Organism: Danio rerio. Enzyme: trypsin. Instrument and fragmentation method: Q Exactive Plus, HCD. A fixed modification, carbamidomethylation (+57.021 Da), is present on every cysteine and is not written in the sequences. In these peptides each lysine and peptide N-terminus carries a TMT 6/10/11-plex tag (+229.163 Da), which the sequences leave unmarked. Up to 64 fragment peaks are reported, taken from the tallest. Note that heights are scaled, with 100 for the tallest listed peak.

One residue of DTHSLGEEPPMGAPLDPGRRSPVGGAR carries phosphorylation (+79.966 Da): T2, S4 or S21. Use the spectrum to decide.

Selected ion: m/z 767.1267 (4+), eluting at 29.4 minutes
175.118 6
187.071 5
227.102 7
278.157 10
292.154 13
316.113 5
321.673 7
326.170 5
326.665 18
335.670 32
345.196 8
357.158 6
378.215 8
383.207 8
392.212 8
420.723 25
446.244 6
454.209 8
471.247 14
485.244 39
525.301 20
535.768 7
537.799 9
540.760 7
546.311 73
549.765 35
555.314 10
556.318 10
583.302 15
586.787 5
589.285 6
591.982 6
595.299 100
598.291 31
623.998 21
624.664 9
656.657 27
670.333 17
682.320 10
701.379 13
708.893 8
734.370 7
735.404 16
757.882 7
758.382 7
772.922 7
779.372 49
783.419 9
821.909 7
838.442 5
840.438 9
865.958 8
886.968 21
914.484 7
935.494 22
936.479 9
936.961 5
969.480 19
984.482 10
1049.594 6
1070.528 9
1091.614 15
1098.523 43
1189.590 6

Modification site S21, peptide DTHSLGEEPPMGAPLDPGRRS[Phospho]PVGGAR. Compatible with b7++ at 485.244, y11++ at 595.299 and b8 at 1098.523: S21. Not compatible: S4. S21, not T2, is consistent with b7++ at 485.244, y11++ at 595.299 and b8 at 1098.523.

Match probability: 99%
Peak identities: 595.299 y11++ | 546.311 y11-H3PO4++ | 1098.523 b8 | 485.244 b7++ | 549.765 b8++ | 335.670 b4++ | 598.291 b9++ | 656.657 y19+++ | 420.723 b6++ | 935.494 y19-H3PO4++ | 886.968 y18-H3PO4++ | 969.480 b7 | 326.665 b4-H2O++ | 670.333 b4 | 1091.614 y11-H3PO4 | 583.302 b3 | 292.154 b3++ | 984.482 y19++ | 556.318 y6 | 783.419 b5 | 840.438 b6 | 1070.528 a8 | 383.207 b5-H2O++ | 454.209 internal-PPMGA | 708.893 y14-H3PO4++ | 392.212 b5++ | 345.196 b1 | 758.382 y14++ 13C | 540.760 b8-H2O++ | 757.882 y14++ | 227.102 internal-EP | 772.922 y16-H3PO4++ | 821.909 y16++ | 446.244 b2 | 1189.590 y11 | 357.158 internal-PMGA | 589.285 b9-H2O++ | 175.118 y1 | 326.170 internal-PLD | 838.442 y17-H3PO4++ | 187.071 internal-GE | 316.113 internal-GEE | 586.787 y11-NH3++